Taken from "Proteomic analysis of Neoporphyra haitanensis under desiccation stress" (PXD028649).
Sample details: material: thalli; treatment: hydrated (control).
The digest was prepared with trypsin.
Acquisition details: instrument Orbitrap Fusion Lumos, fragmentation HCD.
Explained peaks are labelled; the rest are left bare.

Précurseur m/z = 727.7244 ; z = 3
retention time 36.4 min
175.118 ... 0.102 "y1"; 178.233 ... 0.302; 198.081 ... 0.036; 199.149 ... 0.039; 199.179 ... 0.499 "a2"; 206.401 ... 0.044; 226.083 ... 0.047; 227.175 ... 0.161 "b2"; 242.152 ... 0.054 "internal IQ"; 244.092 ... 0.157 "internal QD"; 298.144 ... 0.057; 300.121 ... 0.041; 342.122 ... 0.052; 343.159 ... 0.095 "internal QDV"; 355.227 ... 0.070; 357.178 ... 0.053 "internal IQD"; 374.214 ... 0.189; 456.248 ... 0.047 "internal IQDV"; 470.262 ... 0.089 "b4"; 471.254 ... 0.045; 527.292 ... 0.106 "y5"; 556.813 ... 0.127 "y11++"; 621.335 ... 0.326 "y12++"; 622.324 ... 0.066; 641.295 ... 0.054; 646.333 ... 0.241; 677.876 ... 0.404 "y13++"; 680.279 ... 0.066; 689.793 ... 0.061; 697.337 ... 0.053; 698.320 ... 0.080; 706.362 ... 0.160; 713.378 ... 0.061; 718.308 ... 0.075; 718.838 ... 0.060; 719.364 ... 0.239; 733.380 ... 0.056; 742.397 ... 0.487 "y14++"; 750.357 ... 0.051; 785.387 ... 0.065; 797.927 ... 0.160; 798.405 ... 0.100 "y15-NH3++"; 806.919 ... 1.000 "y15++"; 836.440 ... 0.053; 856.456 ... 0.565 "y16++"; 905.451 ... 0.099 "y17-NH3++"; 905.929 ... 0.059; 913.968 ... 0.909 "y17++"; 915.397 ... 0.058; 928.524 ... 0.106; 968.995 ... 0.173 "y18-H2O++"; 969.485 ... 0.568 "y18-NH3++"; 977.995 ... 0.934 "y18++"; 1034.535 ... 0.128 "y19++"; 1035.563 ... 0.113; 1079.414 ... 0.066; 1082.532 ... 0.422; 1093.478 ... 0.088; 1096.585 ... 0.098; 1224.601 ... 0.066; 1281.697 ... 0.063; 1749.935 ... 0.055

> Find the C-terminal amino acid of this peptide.
Arginine (R)

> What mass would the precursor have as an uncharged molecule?
Subtract 1.00728 from the m/z and multiply the result by 3: 2180.151 Da.

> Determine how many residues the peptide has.
Its length is 20 residues.

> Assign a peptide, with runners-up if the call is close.
IIQDVEELETSAAVRPGTPR
Certainty: confident, 99%
Lower-ranked matches: none in contention

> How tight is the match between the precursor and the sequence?
Taking 727.7218 as the calculated m/z, the error equals +3.5 ppm.

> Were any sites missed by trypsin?
No, none.